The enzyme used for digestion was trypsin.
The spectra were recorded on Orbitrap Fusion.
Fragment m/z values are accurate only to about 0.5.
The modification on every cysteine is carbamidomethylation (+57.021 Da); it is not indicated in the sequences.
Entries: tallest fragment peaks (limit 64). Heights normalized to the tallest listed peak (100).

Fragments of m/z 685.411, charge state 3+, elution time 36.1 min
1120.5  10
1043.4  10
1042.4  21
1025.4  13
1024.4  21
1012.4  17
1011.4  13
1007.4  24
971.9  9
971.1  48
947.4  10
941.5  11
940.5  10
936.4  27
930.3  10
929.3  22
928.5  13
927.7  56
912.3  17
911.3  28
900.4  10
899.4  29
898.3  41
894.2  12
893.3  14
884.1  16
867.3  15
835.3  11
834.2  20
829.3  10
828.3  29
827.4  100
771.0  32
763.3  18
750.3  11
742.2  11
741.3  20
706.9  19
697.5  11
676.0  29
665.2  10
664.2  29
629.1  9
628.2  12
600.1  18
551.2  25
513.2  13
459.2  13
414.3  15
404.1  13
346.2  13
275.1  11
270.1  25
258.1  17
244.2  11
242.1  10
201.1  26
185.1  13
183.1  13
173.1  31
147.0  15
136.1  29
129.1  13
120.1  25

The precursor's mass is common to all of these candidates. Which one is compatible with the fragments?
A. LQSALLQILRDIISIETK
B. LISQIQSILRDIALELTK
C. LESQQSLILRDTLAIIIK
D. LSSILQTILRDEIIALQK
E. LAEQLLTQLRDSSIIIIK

Option D: LSSILQTILRDEIIALQK. b and y ions matched: 7 for A, 3 for B, 8 for C, 14 for D and 6 for E.

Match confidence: very strong, 99%
Assigned peaks: 147.0 y1 +K | 275.1 y2 +Q | 459.2 y4 +AL | 600.1 y10++ | 706.9 y12++ +TI | 771.0 y13++ +Q | 827.4 y14++ +L | 884.1 y15++ +I | 927.7 y16++ +S | 971.1 y17++ +S | 201.1 b2 +LS | 834.2 b15++ | 183.1 b2-H2O | 270.1 b3-H2O | 173.1 a2